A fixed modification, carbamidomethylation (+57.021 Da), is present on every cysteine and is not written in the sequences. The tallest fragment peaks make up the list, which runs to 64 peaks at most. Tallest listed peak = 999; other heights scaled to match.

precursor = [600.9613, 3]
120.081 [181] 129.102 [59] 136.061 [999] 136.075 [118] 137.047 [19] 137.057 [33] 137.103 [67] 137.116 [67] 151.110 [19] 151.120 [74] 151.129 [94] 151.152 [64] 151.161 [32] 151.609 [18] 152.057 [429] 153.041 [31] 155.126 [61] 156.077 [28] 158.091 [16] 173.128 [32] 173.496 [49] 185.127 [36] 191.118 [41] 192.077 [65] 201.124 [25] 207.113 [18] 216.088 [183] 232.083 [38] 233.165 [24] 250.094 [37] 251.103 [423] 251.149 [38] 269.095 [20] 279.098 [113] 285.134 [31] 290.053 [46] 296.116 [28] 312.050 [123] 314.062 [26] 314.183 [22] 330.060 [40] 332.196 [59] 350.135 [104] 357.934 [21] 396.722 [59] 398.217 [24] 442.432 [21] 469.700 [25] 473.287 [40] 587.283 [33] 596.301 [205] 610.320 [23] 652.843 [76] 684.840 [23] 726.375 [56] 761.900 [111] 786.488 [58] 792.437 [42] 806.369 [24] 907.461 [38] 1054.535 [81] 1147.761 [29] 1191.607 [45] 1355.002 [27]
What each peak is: 155.13 y1 +K[Label:13C(6)15N(2)] | 332.20 y6++ | 792.44 y7 +E | 396.72 y7++ | 907.46 y8 +D | 1054.54 y9 +F | 1191.61 y10 +H | 596.30 y10++ | 652.84 y11++ +I | 726.38 y12++ +F | 761.90 y13++ +A | 279.10 b2 +DY | 350.14 b3 +A | 137.12 y1-H2O | 251.10 a2 | 398.22 int(FIH) | 120.08 imm(F) | 136.08 imm(Y)
Match: DYAFIHFDER[Label:13C(6)15N(4)]DGAVK[Label:13C(6)15N(2)]
Assignment confidence: 0.99
Competing matches: none found
PTMs: a heavy SILAC label on R10 and a heavy SILAC label on K15; Chemical formula: C69[13C]12H115N15[15N]6O25; Theoretical neutral mass: 1799.8598 Da; Share of listed intensity explained: 37%; Backbone bonds with an ion: 9 of 14; Taxon: Homo sapiens; Measured neutral mass: 1799.862 Da

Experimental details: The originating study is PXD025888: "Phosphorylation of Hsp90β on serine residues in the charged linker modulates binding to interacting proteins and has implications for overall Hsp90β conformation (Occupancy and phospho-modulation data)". Sample species: Homo sapiens. Instrument: Orbitrap Fusion.